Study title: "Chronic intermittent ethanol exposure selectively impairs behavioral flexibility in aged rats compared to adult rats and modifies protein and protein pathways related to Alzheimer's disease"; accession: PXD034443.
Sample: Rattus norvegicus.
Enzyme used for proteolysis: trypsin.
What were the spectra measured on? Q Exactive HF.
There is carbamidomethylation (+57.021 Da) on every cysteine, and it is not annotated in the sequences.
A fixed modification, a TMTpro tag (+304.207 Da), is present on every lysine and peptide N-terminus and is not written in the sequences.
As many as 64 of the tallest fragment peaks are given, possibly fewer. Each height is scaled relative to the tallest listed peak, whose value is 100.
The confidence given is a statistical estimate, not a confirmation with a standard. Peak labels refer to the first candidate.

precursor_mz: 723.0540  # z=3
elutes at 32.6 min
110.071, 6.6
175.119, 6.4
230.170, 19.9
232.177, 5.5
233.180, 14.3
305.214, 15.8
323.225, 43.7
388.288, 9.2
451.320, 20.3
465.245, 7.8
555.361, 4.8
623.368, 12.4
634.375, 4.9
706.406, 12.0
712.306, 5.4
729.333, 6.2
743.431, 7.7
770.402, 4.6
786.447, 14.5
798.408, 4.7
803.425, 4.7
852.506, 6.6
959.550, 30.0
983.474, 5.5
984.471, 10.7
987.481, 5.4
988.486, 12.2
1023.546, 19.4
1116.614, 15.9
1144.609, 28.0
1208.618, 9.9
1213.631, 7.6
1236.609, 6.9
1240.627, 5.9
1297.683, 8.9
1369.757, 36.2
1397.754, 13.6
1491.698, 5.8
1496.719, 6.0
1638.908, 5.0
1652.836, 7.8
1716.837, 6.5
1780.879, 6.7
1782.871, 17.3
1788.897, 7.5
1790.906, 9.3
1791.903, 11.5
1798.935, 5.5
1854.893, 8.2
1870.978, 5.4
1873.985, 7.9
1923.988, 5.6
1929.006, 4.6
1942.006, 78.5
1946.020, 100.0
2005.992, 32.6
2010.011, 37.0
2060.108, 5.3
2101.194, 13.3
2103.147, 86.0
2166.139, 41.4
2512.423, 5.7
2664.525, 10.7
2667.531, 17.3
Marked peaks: y1 at 451.32, y3 at 623.37, y4 at 770.40, y7 at 1023.55, b1 at 465.25, b3 at 712.31, b4 at 1144.61, b7 at 1397.75, b10 at 1716.84, y4-CH4SO at 706.41, y7-CH4SO at 959.55, y10-CH4SO at 1638.91, b10-CH4SO at 1652.84, a4 at 1116.61, a7 at 1369.76, tag ion at 305.21
Best match: CSCKPGVM[+15.9949]GDK (0.90)
Modified residues: oxidation on M8 | Chemical formula: C72[13C]21H158N18[15N]6O27S3 | Theoretical neutral mass: 2166.1417 Da | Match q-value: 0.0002 | Source protein: Laminin subunit gamma-1 (Lamc1, F1MAA7) | Protein's organism: Rattus norvegicus | Measured neutral mass: 2166.140 Da | Order taken from the database: S2-C3, P5-V7, G9-D10